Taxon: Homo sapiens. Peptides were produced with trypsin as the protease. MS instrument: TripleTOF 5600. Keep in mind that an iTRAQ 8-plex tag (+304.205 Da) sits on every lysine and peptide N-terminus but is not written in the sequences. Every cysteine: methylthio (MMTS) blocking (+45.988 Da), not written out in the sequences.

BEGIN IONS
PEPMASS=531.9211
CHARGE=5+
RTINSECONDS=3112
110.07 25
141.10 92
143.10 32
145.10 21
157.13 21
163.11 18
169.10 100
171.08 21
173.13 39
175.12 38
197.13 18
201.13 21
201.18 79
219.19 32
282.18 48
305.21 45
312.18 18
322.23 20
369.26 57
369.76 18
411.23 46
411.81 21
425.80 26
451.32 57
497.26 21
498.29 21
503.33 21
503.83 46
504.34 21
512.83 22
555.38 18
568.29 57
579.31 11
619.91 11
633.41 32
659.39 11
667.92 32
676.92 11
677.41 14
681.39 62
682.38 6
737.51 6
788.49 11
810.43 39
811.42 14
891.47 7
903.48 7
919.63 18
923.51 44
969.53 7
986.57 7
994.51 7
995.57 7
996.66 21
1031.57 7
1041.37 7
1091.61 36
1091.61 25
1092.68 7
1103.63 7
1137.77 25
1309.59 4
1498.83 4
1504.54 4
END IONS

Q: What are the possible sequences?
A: KISSIQSIVPALEIANAHR (0.99)

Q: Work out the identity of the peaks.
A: 110.07 H immonium; 175.12 y1; 282.18 internal PAL; 305.21 intact tag; 312.18 y2; 369.26 b1++; 411.23 internal PALE; 425.80 b2++; 497.26 y4; 503.83 b4-H2O++; 512.83 b4++; 568.29 y5; 633.41 b6++; 667.92 b7-H2O++; 676.92 b7++; 681.39 y6; 737.51 b1; 810.43 y7; 919.63 b3-H2O; 923.51 y8; 1091.61 y10; 1137.77 b5

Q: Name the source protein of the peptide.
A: 60 kDa heat shock protein, mitochondrial (HSPD1, P10809), residues 250 to 268.